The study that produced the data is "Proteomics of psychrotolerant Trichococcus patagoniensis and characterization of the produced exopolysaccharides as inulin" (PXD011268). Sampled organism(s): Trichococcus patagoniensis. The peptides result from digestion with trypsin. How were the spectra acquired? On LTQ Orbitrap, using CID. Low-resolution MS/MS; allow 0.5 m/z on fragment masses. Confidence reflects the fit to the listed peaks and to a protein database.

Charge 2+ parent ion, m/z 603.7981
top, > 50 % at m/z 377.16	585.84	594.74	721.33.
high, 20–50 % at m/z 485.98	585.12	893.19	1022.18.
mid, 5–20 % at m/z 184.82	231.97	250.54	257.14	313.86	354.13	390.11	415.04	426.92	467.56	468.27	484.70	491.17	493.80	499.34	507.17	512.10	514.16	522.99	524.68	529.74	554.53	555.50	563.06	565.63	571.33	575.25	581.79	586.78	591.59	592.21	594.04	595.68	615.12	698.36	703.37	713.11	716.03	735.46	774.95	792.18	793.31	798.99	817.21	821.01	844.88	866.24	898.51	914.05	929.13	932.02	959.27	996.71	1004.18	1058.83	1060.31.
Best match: ALETAETTDQK
Probability correct: 99%
Elemental formula: C49H83N13O22
Monoisotopic mass: 1205.5776 Da
Explained intensity: 44%
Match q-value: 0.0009
Measured neutral mass: 1205.582 Da
Ion assignments:
m/z 390.11: y3
m/z 491.17: y4
m/z 592.21: y5
m/z 721.33: y6
m/z 792.18: y7
m/z 893.19: y8
m/z 1022.18: y9
m/z 184.82: b2
m/z 313.86: b3
m/z 415.04: b4
m/z 485.98: b5
m/z 615.12: b6
m/z 716.03: b7
m/z 817.21: b8
m/z 1060.31: b10
m/z 1004.18: y9-H2O
m/z 594.74: parent-H2O^2+
m/z 793.31: y7 13C